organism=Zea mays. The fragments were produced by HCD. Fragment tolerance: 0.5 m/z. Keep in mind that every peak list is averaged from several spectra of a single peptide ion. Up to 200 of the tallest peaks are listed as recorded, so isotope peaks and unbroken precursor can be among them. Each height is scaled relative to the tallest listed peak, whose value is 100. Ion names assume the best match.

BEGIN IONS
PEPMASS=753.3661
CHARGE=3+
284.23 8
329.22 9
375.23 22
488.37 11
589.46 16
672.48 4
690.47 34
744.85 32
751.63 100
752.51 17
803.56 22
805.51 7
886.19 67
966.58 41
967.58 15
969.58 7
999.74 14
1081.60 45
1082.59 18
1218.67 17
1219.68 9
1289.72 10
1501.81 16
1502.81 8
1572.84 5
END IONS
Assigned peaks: y6 690.47 | y7 +L 803.56 | y8 +Y 966.58 | y9 +D 1081.60 | y10 +H 1218.67 | y11 +A 1289.72 | y13 +PD 1501.81 | y14 +A 1572.84 | y16²⁺ +TP 886.19 | y18²⁺ +NI 999.74 | b3 +YPN 375.23 | b4 +I 488.37 | b9 969.58 | y6-H2O 672.48 | b5 or b11²⁺ 589.46 | y8 isotope 967.58 | y9 isotope 1082.59 | y10 isotope 1219.68 | y13 isotope 1502.81
Best match: YPNITPAPDAHDYLNSSLNR (very high)
Chemical formula: C99H148N28O33; Calculated monoisotopic mass: 2257.0764 Da; Matched intensity: 69%; Bonds covered: 11 of 19; Order taken from the database: Y1-P2, T5-P6, P8-D9, N15-R20